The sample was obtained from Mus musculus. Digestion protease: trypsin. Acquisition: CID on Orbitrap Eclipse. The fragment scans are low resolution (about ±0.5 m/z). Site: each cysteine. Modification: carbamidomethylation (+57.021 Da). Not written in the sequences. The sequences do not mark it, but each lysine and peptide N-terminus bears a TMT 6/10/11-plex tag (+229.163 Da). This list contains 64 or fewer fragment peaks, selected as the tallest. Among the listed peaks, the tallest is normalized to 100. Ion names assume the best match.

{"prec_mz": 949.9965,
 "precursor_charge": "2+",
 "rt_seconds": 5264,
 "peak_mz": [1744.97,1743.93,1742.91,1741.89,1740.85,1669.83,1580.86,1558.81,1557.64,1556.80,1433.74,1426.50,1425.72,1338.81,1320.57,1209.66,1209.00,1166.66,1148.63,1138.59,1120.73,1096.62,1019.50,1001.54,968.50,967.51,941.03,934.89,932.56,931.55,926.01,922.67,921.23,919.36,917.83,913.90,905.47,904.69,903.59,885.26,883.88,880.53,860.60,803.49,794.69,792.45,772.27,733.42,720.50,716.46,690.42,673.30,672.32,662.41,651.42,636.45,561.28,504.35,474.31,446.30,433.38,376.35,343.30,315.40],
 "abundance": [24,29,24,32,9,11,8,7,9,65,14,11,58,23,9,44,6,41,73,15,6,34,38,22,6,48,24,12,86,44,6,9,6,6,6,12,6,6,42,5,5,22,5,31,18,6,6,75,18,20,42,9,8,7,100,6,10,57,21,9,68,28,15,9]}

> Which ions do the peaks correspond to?
b6 932.56; y7 733.42; b8-H2O 1148.63; y14 1556.80; y13 1425.72; y9 967.51; y11 1209.66; b4 690.42; b8 1166.66; b7 1019.50; y10 1096.62; b5 803.49; precursor-H2O²⁺ 941.03; y12 1338.81; b7-H2O 1001.54; y8 880.53; b2 474.31; y7-NH3 716.46; b1 343.30; b11 1433.74; b3 561.28; a2 446.30; a1 315.40; b10 1320.57; y14 M+1 1557.64; b4-H2O 672.32; b12 1580.86; a4 662.41; y6 636.45; y9 M+1 968.50

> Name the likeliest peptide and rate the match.
1. LMSELESFPGLFSGR (confidence 99%)